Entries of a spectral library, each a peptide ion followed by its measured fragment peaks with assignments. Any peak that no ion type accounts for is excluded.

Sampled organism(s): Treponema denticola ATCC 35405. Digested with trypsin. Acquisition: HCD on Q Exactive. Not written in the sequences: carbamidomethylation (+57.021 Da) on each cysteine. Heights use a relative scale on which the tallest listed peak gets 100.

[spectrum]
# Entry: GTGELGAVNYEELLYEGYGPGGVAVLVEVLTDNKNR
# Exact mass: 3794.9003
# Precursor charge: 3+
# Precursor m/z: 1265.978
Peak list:
136.08 : 43.6 imm. Y
141.07 : 13.6 b2-H2O
159.08 : 20.4 b2
171.11 : 12.1 int. LG
175.12 : 20.6 y1
187.07 : 37.3 int. GE
198.09 : 25.4 b3-H2O
212.10 : 17.1 int. GPG
228.13 : 10.7 int. GAV
242.15 : 9.7 int. LGA
243.13 : 14.4 int. EL
269.12 : 10.1 int. GPGG
278.11 : 14.0 int. NY
288.12 : 10.7 int. TGE
289.16 : 15.9 y2
293.11 : 20.8 int. YE
300.16 : 19.1 int. GEL
311.17 : 25.2 int. PGGV
317.15 : 11.2 a4
327.13 : 18.4 b4-H2O
345.14 : 24.1 b4
350.14 : 13.8 int. YEG
372.18 : 10.7 int. EEL
382.21 : 23.7 int. PGGVA
407.16 : 11.3 int. NYE
417.26 : 10.4 y3
422.16 : 9.9 int. YEE
440.22 : 17.3 b5-H2O
481.28 : 16.4 int. PGGVAV
497.24 : 14.0 b6-H2O
514.27 : 10.4 y4-NH3
531.30 : 100.0 y4
568.27 : 32.7 b7-H2O
586.28 : 10.8 b7
646.33 : 22.3 y5
667.34 : 22.6 b8-H2O
685.35 : 9.9 b8
747.37 : 53.8 y6
860.46 : 54.2 y7
891.01 : 11.1 y17++
919.51 : 11.6 y18++
959.53 : 43.2 y8
1088.57 : 64.0 y9
1187.64 : 59.7 y10
1300.72 : 71.6 y11
1399.79 : 29.9 y12
1470.83 : 52.7 y13
1569.91 : 9.7 y14
1626.92 : 9.9 y15
1780.99 : 29.4 y17
1838.02 : 31.7 y18
2058.11 : 17.0 y20
2187.15 : 9.7 y21
Confidence in the match: 0.99

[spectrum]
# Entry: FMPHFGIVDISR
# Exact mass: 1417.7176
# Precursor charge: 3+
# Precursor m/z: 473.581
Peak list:
120.08 : 100.0 imm. F
175.12 : 15.6 y1
245.12 : 6.6 y2-NH3
251.12 : 21.3 a2
262.15 : 7.2 y2
279.12 : 1.2 b2
318.18 : 1.3 int. FGI
358.21 : 1.4 y3-NH3
366.16 : 1.3 int. MPH
375.24 : 28.5 y3
382.19 : 5.5 int. PHF
385.21 : 1.8 int. GIVD
439.21 : 4.6 int. PHFG
490.26 : 19.6 y4
522.28 : 5.2 y9++
552.29 : 1.7 int. PHFGI
589.33 : 7.8 y5
759.44 : 18.5 y7
906.50 : 29.7 y8
1043.56 : 1.7 y9
Confidence in the match: 0.99

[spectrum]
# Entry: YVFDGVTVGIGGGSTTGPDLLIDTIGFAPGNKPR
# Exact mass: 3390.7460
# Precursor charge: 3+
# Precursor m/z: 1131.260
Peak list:
120.08 : 26.9 imm. F
136.08 : 74.2 imm. Y
173.13 : 9.4 int. VT-CO
175.12 : 10.7 y1
201.12 : 12.8 int. VT
213.09 : 13.1 int. PD
235.14 : 86.2 a2
240.13 : 15.2 int. GVT-H2O
258.14 : 20.8 int. GVT
263.10 : 13.1 int. FD
263.14 : 54.5 b2
270.11 : 13.9 int. GPD
272.13 : 21.6 int. DGV
272.17 : 44.0 y2
320.12 : 26.7 int. FDG
326.17 : 14.2 int. PDL
362.17 : 7.8 int. VFD
371.16 : 7.2 int. TGPD
373.18 : 14.3 int. GFAP
383.19 : 8.7 int. GPDL
397.22 : 17.1 int. PGNK
400.27 : 13.3 y3
419.19 : 15.9 int. VFDG
525.23 : 8.0 b4
554.26 : 7.8 a5
571.33 : 7.2 y5
582.26 : 11.2 b5
651.36 : 11.6 y6-NH3
668.38 : 100.0 y6
739.42 : 42.5 y7
764.36 : 10.5 b7-H2O
886.49 : 15.4 y8
943.51 : 66.0 y9
1056.60 : 15.6 y10
1157.64 : 35.6 y11
1272.67 : 36.2 y12
1385.76 : 26.3 y13
1498.84 : 15.9 y14
1611.93 : 8.4 y15
1612.92 : 9.2 y15 13C
1824.00 : 9.4 y17
1881.03 : 10.3 y18
1882.02 : 13.6 y18 13C
Confidence in the match: 0.99